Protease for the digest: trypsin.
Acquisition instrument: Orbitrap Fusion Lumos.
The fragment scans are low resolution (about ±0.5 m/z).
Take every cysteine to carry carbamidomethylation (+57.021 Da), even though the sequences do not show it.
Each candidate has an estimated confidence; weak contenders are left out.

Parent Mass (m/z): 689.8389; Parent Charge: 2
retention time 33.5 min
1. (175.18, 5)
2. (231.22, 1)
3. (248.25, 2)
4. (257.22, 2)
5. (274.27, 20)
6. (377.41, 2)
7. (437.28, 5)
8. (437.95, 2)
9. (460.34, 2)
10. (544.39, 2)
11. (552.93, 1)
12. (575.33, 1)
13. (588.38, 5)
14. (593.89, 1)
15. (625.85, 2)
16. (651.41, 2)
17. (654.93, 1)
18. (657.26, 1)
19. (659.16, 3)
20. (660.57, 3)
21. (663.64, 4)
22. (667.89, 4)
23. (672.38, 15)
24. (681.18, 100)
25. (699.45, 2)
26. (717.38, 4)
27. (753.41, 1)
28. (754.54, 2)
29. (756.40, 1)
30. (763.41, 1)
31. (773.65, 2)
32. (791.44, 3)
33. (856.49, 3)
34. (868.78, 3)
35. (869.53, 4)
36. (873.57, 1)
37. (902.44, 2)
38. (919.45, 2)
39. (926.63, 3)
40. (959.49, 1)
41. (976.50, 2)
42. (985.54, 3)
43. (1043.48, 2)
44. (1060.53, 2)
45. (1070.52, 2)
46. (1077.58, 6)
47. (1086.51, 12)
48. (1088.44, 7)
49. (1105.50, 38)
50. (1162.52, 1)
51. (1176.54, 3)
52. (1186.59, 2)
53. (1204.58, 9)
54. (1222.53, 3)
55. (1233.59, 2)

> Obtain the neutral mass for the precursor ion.
Using (m/z − 1.00728) × 2, the mass is 1377.663 Da.

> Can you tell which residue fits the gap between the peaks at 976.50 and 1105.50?
Gap 129.00: glutamate (E), residue mass 129.04.

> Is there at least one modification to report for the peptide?
No, nothing to report.

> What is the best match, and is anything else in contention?
QFTEREQGEVR
Chance of being right: 99%

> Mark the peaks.
175.18 y1; 274.27 y2; 460.34 y4; 588.38 y5; 717.38 y6; 437.28 y7^2; 791.44 b6; 919.45 b7; 976.50 b8; 1105.50 b9; 1204.58 b10; 856.49 y7-NH3; 985.54 y8-NH3; 1086.51 y9-NH3; 1233.59 y10-NH3; 1088.44 b9-NH3; 1186.59 b10-H2O; 248.25 a2; 1077.58 a9; 1176.54 a10; 681.18 parent-H2O^2

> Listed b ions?
b6, b7, b8, b9 and b10.

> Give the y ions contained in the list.
y1, y2, y4, y5, y6 and y7.